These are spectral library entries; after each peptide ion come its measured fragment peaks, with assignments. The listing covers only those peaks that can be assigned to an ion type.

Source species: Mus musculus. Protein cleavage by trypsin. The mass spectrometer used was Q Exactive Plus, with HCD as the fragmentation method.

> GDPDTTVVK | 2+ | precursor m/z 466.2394
> 70.066   999 "imm P"
> 72.082   360 "imm V"
> 84.082   380 "imm K-NH3"
> 129.103   559 "y1-H2O"
> 130.087   253 "y1-NH3"
> 145.061   150 "a2"
> 147.113   375 "y1"
> 173.056   131 "b2"
> 246.181   77 "y2"
> 380.217   690 "y7(2+)"
> 514.254   123 "int(PDTTV)"
> 547.347   146 "y5"
> 662.373   252 "y6"
> 759.427   161 "y7"
Conf.: 99%

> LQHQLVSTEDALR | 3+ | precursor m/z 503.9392
> 110.071   405 "imm H"
> 175.118   531 "y1"
> 266.124   250 "int(QH)"
> 359.239   416 "y3"
> 379.208   230 "b3"
> 474.266   523 "y4"
> 507.266   389 "b4"
> 585.299   120 "y5-H2O"
> 603.308   487 "y5"
> 620.349   444 "b5"
> 704.355   386 "y6"
> 791.387   999 "y7"
Conf.: 99%